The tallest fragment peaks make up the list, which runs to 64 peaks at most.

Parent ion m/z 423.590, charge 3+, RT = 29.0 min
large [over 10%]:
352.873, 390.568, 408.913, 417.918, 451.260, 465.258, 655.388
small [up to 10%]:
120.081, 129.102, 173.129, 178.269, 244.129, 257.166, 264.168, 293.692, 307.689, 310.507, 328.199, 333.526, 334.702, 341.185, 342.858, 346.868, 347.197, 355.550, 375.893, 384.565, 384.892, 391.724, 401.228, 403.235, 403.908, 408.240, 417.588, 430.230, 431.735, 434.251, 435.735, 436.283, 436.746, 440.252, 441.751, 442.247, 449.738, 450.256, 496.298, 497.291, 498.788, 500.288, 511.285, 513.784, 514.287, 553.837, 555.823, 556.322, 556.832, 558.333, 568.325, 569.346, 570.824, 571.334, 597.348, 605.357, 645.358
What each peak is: 558.33 y5, 655.39 y6, 328.20 y6++, 500.29 y9++, 556.83 y10++, 257.17 b4++, 307.69 b5++, 441.75 b8++, 496.30 b4-NH3, 597.35 b5-NH3, 511.29 b9-NH3++, 417.59 p-H2O+++, 417.92 p-NH3+++
Suggested sequence: RLSRTPGNRIV
Confidence: 99%
Modifications: none
Calculated mass: 1267.7473 Da
Cleavages seen: 6 of 10
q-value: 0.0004
Protein match: Large ribosomal subunit protein eL34 (RPL34, P49207)
Location: 21-31
Organism: Homo sapiens

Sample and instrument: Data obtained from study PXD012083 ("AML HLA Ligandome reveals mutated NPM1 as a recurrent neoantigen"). The sample was taken from Homo sapiens. Conditions of this sample: clinical group: acute myeloid leukemia; extract: HLA-bound peptides (immunoprecipitation). Protease treatment was omitted before the peptides were measured. Fragmentation = HCD.